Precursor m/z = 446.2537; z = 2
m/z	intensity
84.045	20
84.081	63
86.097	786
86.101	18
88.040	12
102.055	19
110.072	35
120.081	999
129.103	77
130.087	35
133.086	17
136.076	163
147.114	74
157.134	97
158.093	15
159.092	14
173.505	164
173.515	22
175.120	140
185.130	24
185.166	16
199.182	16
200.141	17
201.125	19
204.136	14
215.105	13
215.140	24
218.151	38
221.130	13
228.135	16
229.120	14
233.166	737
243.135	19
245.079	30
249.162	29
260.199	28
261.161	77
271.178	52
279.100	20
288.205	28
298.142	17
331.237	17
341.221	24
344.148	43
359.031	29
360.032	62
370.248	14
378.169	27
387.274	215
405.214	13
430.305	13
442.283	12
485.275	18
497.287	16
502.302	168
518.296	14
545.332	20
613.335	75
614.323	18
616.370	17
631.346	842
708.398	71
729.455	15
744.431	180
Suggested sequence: FIEDVLR [0.99]
Elemental formula: C41H66N10O12
Mass error: +7.5 ppm
Explained intensity: 76%
Bonds covered: 6 of 6
Protein: Myosin light chain 1 (MLC1, P53141)
Protein's organism: Saccharomyces cerevisiae
Measured neutral mass: 890.493 Da
Peak labels: 84.05 -> imm(E-H2O); 86.10 -> imm(L/I); 88.04 -> imm(D); 102.06 -> imm(E); 120.08 -> imm(F); 158.09 -> y1-NH3; 175.12 -> y1; 215.11 -> internal-DV; 215.14 -> internal-IE-CO; 233.17 -> a2; 243.14 -> internal-IE; 245.08 -> internal-ED; 261.16 -> b2; 271.18 -> y2-NH3; 288.21 -> y2; 344.15 -> internal-EDV; 370.25 -> y3-NH3; 387.27 -> y3; 485.28 -> y4-NH3; 502.30 -> y4; 613.34 -> y5-H2O; 614.32 -> y5-NH3; 631.35 -> y5; 744.43 -> y6

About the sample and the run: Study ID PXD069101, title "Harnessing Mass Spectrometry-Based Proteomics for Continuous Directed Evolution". Origin (species): Saccharomyces cerevisiae. Conditions of this sample: method: nano C18 LC, Orbitrap Fusion DDA, label-free. The proteins were cleaved with trypsin. Fragmented by HCD.